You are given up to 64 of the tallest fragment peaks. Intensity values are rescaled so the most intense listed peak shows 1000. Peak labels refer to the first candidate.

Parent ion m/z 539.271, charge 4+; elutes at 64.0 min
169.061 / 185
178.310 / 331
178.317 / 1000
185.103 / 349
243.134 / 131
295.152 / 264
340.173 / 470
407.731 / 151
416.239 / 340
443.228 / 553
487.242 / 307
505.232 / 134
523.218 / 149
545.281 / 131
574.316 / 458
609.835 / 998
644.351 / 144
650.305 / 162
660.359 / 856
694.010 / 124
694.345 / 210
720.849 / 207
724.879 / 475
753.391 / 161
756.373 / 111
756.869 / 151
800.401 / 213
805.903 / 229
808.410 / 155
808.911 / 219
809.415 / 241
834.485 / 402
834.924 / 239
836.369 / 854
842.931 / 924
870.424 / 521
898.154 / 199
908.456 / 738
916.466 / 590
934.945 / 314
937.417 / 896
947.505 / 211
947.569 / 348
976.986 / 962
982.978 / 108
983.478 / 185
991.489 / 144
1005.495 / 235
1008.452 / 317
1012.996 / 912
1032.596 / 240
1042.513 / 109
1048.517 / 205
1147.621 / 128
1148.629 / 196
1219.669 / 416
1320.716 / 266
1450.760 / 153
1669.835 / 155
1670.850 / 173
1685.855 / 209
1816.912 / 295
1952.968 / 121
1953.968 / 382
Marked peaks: 842.931 = y15 2+, 916.466 = y16 2+, 416.239 = z3, 545.281 = z4, 644.351 = z5, 407.731 = z7 2+, 1147.621 = z10, 574.316 = z10 2+, 609.835 = z11 2+, 724.879 = z13 2+, 753.391 = z14 2+, 834.924 = z15 2+, 908.456 = z16 2+, 1952.968 = z17, 976.986 = z17 2+, 1005.495 = z18 2+, 340.173 = c3, 487.242 = c4, 650.305 = c5, 836.369 = c7, 937.417 = c8, 1008.452 = c9, 720.849 = c13 2+, 756.373 = c14 2+, 805.903 = c15 2+, 870.424 = c16 2+, 934.945 = c17 2+, 1012.996 = c18 2+, 1148.629 = z10+H, 1219.669 = z11+H, 1320.716 = z12+H, 1669.835 = z15+H, 1816.912 = z16+H, 1953.968 = z17+H, 169.061 = b2-NH3, 523.218 = b10-NH3 2+, 295.152 = a3, 756.869 = c14 2+ iso1, 1670.850 = z15+H iso1
Putative peptide: QGHFYGETAAVYVAVEERK 99%
PTMs: none
Elemental formula: C97H144N26O30
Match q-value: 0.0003
From protein: Polymeric immunoglobulin receptor (PIGR, P01833)
Protein positions: 548-566

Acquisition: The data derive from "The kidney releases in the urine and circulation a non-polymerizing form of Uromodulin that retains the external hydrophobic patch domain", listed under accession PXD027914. The biological source of the sample is Homo sapiens. The sample: method: Orbitrap Fusion Lumos, trypsin digest, EThcD. Digestion protease: trypsin. Ions fragmented via EThcD.